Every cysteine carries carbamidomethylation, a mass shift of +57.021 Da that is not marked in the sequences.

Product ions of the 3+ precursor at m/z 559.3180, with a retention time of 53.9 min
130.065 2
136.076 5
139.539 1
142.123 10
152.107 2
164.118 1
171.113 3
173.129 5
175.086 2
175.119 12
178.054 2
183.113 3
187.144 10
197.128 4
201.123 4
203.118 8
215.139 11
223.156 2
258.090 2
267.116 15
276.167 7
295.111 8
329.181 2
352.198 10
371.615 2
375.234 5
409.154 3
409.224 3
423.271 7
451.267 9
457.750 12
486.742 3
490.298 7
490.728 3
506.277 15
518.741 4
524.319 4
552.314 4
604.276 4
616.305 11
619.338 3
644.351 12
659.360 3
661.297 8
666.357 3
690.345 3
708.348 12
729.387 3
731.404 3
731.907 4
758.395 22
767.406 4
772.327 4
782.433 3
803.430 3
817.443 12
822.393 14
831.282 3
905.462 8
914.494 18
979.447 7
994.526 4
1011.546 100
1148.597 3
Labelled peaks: 1011.55 y9, 914.49 y8, 506.28 y9++, 457.75 y8++, 817.44 y7, 644.35 b12++, 175.12 y1, 215.14 b2, 187.14 a2, 352.20 internal-TLH, 451.27 internal-VTLH, 490.30 y4, 173.13 internal-TV-CO, 201.12 internal-TV, 994.53 y9-NH3, 197.13 b2-H2O, 731.91 y13++ 13C, 1148.60 y10, 409.22 y7++, 619.34 y5, 183.11 internal-TV-H2O, 731.40 y13++
Possible peptides:
#1 LTVTLHPPPTETTLR 0.99
Molecular formula: C75H126N20O23; Intensity explained: 54%; Source protein: Titin (Ttn, A2ASS6); Precursor neutral mass: 1674.932 Da; Order taken from the database: L1-T2, V3-L5, P9-T10, T13-L14

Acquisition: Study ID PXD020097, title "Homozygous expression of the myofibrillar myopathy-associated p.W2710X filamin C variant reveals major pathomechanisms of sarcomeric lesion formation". Derived from Mus musculus. Recorded for this sample: material: soleus muscle fiber sarcoplasm, laser-microdissected; extract: tryptic digest. The digest was prepared with trypsin. The mass spectrometer was Q Exactive.